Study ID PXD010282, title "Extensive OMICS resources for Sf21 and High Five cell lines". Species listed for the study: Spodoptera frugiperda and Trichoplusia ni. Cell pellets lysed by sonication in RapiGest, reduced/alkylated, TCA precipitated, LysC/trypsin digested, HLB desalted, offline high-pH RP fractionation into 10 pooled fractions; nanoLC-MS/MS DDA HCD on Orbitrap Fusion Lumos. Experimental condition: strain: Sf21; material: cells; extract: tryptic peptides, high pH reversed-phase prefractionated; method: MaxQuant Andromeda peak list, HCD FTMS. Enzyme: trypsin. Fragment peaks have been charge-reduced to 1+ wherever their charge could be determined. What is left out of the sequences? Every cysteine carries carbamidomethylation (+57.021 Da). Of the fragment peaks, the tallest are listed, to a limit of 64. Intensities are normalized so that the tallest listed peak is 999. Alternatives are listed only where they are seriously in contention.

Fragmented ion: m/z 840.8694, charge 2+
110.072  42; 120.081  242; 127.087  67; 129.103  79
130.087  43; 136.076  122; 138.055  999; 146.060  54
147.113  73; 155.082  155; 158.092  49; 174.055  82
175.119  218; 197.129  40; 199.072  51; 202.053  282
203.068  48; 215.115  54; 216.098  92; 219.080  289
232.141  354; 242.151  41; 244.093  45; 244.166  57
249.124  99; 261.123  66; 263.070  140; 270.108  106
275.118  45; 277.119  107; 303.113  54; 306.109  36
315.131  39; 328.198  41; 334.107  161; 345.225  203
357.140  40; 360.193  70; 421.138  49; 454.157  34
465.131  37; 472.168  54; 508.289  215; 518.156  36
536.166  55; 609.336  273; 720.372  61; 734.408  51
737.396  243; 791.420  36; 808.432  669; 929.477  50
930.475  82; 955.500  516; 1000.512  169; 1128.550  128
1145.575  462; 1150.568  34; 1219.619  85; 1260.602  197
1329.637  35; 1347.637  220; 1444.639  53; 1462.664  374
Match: AM[+15.9949]DSDW[+3.9949]FAQTYLGR, probability 0.90
Mods: oxidation on M2 and oxidation to kynurenine on W6
Mass error: -0.4 ppm
Cleavages seen: 12 of 13
Precursor neutral mass: 1679.724 Da
Stretches of unproven order: A1-M2
Marked peaks:
110.072  42 [none]; 120.081  242 [imm F]; 127.087  67 [none]; 129.103  79 [none]
130.087  43 [none]; 136.076  122 [imm Y]; 138.055  999 [none]; 146.060  54 [none]
147.113  73 [none]; 155.082  155 [b2-CH4SO]; 158.092  49 [y1-NH3]; 174.055  82 [none]
175.119  218 [y1]; 197.129  40 [none]; 199.072  51 [none]; 202.053  282 [none]
203.068  48 [int(DS)]; 215.115  54 [y2-NH3]; 216.098  92 [none]; 219.080  289 [b2]
232.141  354 [y2]; 242.151  41 [none]; 244.093  45 [none]; 244.166  57 [none]
249.124  99 [none]; 261.123  66 [none]; 263.070  140 [int(M[+15.9949]D)]; 270.108  106 [b3-CH4SO]
275.118  45 [none]; 277.119  107 [none]; 303.113  54 [none]; 306.109  36 [a3]
315.131  39 [none]; 328.198  41 [y3-NH3]; 334.107  161 [b3]; 345.225  203 [y3]
357.140  40 [b4-CH4SO]; 360.193  70 [none]; 421.138  49 [b4]; 454.157  34 [none]
465.131  37 [int(M[+15.9949]DSD)]; 472.168  54 [b5-CH4SO]; 508.289  215 [y4]; 518.156  36 [b5-H2O]
536.166  55 [b5]; 609.336  273 [y5]; 720.372  61 [y6-NH3]; 734.408  51 [none]
737.396  243 [y6]; 791.420  36 [none]; 808.432  669 [y7]; 929.477  50 [none]
930.475  82 [none]; 955.500  516 [y8]; 1000.512  169 [none]; 1128.550  128 [y9-NH3]
1145.575  462 [y9]; 1150.568  34 [none]; 1219.619  85 [none]; 1260.602  197 [y10]
1329.637  35 [none]; 1347.637  220 [y11]; 1444.639  53 [y12-H2O]; 1462.664  374 [y12]